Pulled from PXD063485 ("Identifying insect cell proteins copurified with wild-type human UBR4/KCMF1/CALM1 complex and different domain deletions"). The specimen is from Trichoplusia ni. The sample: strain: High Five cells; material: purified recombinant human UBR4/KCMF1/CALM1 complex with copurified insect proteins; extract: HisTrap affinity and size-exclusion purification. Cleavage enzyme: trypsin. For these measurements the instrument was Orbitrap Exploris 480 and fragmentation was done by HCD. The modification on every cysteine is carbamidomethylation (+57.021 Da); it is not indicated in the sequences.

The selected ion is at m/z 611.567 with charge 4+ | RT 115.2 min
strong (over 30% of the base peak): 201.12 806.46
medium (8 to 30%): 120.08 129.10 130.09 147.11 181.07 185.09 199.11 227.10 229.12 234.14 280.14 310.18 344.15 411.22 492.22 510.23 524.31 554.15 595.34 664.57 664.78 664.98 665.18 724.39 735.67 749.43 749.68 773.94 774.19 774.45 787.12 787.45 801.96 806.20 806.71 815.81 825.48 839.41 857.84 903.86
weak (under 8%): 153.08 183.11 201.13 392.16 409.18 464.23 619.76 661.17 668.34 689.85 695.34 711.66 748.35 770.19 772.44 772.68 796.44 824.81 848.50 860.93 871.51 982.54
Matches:
#1 [Carbamyl]-HVETLDDGQLRALLDEAITYK 0.90
Modifications: carbamylation on the N-terminus
Intensity explained: 25%
Backbone bonds with an ion: 12 of 20
Order not fixed by the main ion series: L5-A12
Assigned peaks: 129.10 = y1-18, 130.09 = y1-17, 147.11 = y1, 153.08 = a1, 181.07 = b1, 280.14 = b2, 310.18 = y2, 344.15 = LDD internal, 409.18 = b3, 411.22 = y3, 492.22 = b4-18, 510.23 = b4, 524.31 = y4, 595.34 = y5, 689.85 = b12^2, 724.39 = y6, 839.41 = y7